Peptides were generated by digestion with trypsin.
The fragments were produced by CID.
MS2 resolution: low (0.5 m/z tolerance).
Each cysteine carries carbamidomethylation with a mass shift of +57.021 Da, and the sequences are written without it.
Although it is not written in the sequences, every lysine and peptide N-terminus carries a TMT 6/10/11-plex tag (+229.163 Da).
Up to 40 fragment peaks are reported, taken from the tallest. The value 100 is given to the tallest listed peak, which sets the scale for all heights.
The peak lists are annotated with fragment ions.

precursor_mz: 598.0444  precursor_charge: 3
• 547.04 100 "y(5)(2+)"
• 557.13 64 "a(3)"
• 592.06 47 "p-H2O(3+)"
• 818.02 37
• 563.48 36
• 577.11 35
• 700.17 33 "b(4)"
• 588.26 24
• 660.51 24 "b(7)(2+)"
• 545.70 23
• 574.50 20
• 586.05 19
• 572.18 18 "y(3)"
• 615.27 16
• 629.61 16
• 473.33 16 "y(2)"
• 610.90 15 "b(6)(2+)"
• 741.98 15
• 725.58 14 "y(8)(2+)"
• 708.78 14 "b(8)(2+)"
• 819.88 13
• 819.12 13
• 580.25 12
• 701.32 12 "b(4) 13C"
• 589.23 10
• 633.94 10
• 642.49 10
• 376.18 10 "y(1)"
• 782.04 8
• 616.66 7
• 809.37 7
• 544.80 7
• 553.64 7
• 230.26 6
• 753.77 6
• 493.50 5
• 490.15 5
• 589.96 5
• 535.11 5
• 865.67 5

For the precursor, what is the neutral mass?
First m/z − 1.00728, then × 3: 1791.111 Da.

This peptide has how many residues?
It contains 9 residues.

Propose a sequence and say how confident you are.
LLEDYKVPK, fairly confident